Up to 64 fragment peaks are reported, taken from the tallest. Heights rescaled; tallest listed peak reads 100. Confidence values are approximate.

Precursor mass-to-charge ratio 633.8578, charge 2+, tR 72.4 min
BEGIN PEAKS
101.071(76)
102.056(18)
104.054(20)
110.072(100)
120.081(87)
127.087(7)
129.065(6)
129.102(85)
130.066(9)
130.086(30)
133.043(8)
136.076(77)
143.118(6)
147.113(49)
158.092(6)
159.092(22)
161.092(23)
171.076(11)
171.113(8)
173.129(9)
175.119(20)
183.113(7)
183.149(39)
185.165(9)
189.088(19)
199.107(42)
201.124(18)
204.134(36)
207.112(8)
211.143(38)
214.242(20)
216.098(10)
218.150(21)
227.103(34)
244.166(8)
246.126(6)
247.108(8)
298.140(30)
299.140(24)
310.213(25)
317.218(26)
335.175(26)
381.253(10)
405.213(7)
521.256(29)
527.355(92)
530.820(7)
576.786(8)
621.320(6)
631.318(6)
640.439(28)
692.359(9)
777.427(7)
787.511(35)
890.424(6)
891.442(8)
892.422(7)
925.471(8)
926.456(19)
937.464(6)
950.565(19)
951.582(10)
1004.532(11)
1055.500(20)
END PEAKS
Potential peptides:
#1 TSQYFLPIVAK, probability 99%
Modifications: none
Molecular formula: C61H95N13O16
Bonds covered: 8 of 10
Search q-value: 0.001
Taxon: Dreissena polymorpha
Observed mass: 1265.701 Da
Order taken from the database: T1-S2, P7-I8
Assignments:
- 147.113: y1
- 218.150: y2
- 317.218: y3
- 527.355: y5
- 640.439: y6
- 787.511: y7
- 950.565: y8
- 189.088: b2
- 129.102: y1-H2O
- 130.086: y1-NH3
- 201.124: y2-NH3
- 171.076: b2-H2O
- 299.140: b3-H2O
- 161.092: a2
- 310.213: PIV internal
- 381.253: PIVA internal
- 101.071: Imm-Q
- 120.081: Imm-F
- 136.076: Imm-Y

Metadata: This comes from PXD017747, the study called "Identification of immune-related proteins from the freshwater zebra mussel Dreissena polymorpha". Organism(s): Dreissena polymorpha. The protease here was trypsin. Instrument of acquisition: Q Exactive HF.